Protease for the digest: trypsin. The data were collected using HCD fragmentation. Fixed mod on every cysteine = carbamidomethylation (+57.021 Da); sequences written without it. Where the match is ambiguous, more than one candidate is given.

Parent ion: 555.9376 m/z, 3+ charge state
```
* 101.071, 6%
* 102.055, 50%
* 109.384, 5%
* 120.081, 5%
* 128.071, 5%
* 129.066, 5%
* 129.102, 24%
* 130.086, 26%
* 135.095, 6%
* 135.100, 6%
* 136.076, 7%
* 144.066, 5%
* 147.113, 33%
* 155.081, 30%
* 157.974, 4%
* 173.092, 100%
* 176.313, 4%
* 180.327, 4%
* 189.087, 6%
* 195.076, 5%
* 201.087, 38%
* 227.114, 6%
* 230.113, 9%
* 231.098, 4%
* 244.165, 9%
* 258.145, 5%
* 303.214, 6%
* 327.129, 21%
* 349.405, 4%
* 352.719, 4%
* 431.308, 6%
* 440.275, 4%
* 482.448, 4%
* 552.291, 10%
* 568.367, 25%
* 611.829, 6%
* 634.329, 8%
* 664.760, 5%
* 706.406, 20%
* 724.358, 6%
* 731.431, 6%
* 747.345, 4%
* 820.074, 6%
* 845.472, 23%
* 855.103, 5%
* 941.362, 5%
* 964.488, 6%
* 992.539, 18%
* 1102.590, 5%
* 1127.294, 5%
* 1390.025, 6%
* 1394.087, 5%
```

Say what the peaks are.
ion	m/z
imm(Q)	101.071
imm(E)	102.055
imm(F)	120.081
y1-H2O+	129.102
y1-NH3+	130.086
imm(Y)	136.076
y1+	147.113
a2+	173.092
b2+	201.087
TQ internal	230.113
y3+	431.308
y8-NH3++	552.291
y4+	568.367
y11-H2O++	724.358
y5+	731.431
y6+	845.472
y7+	992.539

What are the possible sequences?
AEEDTQFNYHRKK
Certainty: 0.99